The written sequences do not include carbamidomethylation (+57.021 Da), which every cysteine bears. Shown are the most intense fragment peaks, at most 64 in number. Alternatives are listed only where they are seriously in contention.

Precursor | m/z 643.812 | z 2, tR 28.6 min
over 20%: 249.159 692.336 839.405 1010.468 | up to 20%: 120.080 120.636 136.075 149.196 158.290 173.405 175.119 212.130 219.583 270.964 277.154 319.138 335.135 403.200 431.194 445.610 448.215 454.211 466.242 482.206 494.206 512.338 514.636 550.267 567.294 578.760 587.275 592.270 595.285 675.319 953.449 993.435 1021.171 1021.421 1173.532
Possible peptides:
#1 LYGNFPEYQR - 99%
Modifications: none; Molecular formula: C60H83N15O17; Monoisotopic mass: 1285.6091 Da; Matched intensity: 87%; Bonds covered: 8 of 9; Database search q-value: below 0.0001; Taxon: Ferrimicrobium acidiphilum; Observed mass: 1285.609 Da
Peak assignments: 175.119 (y_1), 466.242 (y_3), 839.405 (y_6), 953.449 (y_7), 1010.468 (y_8), 1173.532 (y_9), 587.275 (y_9(2+)), 277.154 (b_2), 448.215 (b_4), 595.285 (b_5), 692.336 (b_6), 993.435 (y_8-NH3), 578.760 (y_9-NH3(2+)), 431.194 (b_4-NH3), 675.319 (b_6-NH3), 249.159 (a_2), 567.294 (a_5), 319.138 (GNF internal), 335.135 (YGN internal), 482.206 (YGNF internal), 120.080 (imm. F), 136.075 (imm. Y)

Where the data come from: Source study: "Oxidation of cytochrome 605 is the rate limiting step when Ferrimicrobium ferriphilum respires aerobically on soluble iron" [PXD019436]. The specimen is from Ferrimicrobium acidiphilum DSM 19497. Sample details: strain: DSM 19497; material: cells. Digestion: trypsin. Fragmentation was carried out by HCD, with Orbitrap Fusion as the instrument.